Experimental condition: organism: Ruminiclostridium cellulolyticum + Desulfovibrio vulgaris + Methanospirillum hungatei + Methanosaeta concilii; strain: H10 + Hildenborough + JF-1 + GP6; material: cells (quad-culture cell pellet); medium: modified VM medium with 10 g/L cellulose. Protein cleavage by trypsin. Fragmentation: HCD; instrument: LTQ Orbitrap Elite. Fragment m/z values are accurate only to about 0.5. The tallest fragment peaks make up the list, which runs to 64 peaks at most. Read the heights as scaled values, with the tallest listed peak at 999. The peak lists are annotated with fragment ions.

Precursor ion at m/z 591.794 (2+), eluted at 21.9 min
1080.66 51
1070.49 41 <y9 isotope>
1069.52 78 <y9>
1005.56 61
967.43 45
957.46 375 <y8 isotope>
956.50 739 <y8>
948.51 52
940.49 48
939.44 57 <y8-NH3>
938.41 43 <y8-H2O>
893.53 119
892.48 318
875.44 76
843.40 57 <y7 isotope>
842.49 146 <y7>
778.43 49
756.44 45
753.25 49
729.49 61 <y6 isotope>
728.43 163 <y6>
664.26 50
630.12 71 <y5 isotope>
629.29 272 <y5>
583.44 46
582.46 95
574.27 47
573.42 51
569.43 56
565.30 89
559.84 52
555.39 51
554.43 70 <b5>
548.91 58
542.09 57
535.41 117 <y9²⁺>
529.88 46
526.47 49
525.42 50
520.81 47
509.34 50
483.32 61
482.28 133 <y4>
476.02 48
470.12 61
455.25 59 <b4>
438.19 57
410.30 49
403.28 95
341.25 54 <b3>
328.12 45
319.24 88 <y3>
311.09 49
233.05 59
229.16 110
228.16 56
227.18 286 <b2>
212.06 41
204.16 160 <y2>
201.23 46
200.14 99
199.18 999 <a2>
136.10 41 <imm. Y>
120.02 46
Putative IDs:
* LINNVM[Oxidation]YDGK - 0.99
Modified residues: oxidation on M6
Elemental formula: C51H83N13O17S
Calculated mass: 1181.5751 Da
Share of listed intensity explained: 60%
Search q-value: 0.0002
Protein match: Small ribosomal subunit protein uS7 (rpsG, B8I5N6)
Precursor neutral mass: 1181.573 Da